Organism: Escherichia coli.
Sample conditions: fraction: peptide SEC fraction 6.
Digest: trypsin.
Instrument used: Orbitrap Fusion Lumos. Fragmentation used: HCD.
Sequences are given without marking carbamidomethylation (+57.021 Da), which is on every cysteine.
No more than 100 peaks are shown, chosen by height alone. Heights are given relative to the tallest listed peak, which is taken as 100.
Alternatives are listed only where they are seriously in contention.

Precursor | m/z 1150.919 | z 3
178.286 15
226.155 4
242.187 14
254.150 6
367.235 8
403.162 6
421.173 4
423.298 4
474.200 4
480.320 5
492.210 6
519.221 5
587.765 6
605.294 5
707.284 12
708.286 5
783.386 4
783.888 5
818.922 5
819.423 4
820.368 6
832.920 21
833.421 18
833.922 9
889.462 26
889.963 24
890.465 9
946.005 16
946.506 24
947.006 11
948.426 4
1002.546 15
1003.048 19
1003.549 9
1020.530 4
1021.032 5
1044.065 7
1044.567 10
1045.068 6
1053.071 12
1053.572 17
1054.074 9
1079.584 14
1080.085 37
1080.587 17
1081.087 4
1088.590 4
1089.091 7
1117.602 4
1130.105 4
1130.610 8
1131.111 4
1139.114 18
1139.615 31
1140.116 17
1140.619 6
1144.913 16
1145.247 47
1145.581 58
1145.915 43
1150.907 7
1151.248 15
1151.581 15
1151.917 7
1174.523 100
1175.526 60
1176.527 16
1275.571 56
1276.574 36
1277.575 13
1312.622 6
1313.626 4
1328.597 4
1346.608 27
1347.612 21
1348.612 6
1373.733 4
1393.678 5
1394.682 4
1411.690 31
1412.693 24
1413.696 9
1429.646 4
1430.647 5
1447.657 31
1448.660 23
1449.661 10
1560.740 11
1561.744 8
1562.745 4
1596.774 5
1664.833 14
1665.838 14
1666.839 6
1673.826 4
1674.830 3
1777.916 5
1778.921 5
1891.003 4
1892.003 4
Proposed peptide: EYQAIEQLAEHVPGVLLLTATPEQLGMESHF
Certainty: 99%
Mods: none
Calculated monoisotopic mass: 3449.7177 Da
Bond coverage: 17 of 30
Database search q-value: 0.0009
Species: Escherichia coli
Precursor neutral mass: 3449.735 Da
Fragment assignments: y4+ at 519.221 | y6+ +GM at 707.284 | y7+ +L at 820.368 | y8+ +Q at 948.426 | y10+ +PE at 1174.523 | y10++ at 587.765 | y11+ +T at 1275.571 | y12+ +A at 1346.608 | y13+ +T at 1447.657 | y14+ +L at 1560.740 | y15+ +L at 1673.826 | y19++ at 1020.530 | b3+ +EYQ at 421.173 | b4+ +A at 492.210 | b5+ +I at 605.294 | b11+ at 1312.622 | b12+ +V at 1411.690 | b14++ +PG at 783.386 | b15+ +V at 1664.833 | b15++ at 832.920 | b16+ +L at 1777.916 | b16++ at 889.462 | b17+ +L at 1891.003 | b17++ at 946.005 | b18++ +L at 1002.546 | b19++ +T at 1053.071 | b20++ +A at 1088.590 | b21++ +T at 1139.114 | y12-H2O+ at 1328.597 | y13-H2O+ at 1429.646 | b3-H2O+ at 403.162 | b4-H2O+ at 474.200 | b12-H2O+ at 1393.678 | b19-H2O++ at 1044.065 | b20-H2O++ at 1079.584 | b20-NH3++ at 1080.085 | b21-H2O++ at 1130.105 | b21-NH3++ at 1130.610 | p-H2O+++ at 1144.913 | p-NH3+++ at 1145.247 | int(VPG) at 254.150 | int(PGVL) at 367.235 | int(PGVLL) at 480.320 | y6+ isotope at 708.286 | b14++ isotope at 783.888 | b15++ isotope at 833.421 | b15++ 2nd isotope at 833.922 | b16++ isotope at 889.963 | b16++ 2nd isotope at 890.465 | b17++ isotope at 946.506 | b17++ 2nd isotope at 947.006 | b18++ isotope at 1003.048 | b18++ 2nd isotope at 1003.549 | y19++ isotope at 1021.032 | b19-H2O++ isotope at 1044.567 | b19-H2O++ 2nd isotope at 1045.068 | b19++ isotope at 1053.572 | b19++ 2nd isotope at 1054.074 | b20-NH3++ isotope at 1080.587 | b20-NH3++ 2nd isotope at 1081.087 | b20++ isotope at 1089.091 | b21-NH3++ isotope at 1131.111 | b21++ isotope at 1139.615 | b21++ 2nd isotope at 1140.116 | b21++ 3rd isotope at 1140.619 | p-NH3+++ isotope at 1145.581 | p-NH3+++ 2nd isotope at 1145.915 | y10+ isotope at 1175.526 | y10+ 2nd isotope at 1176.527 | y11+ isotope at 1276.574 | y11+ 2nd isotope at 1277.575 | b11+ isotope at 1313.626 | y12+ isotope at 1347.612 | y12+ 2nd isotope at 1348.612 | b12-H2O+ isotope at 1394.682 | b12+ isotope at 1412.693 | b12+ 2nd isotope at 1413.696 | y13-H2O+ isotope at 1430.647 | y13+ isotope at 1448.660 | y13+ 2nd isotope at 1449.661 | y14+ isotope at 1561.744 | y14+ 2nd isotope at 1562.745 | b15+ isotope at 1665.838 | b15+ 2nd isotope at 1666.839 | y15+ isotope at 1674.830 | b16+ isotope at 1778.921 | b17+ isotope at 1892.003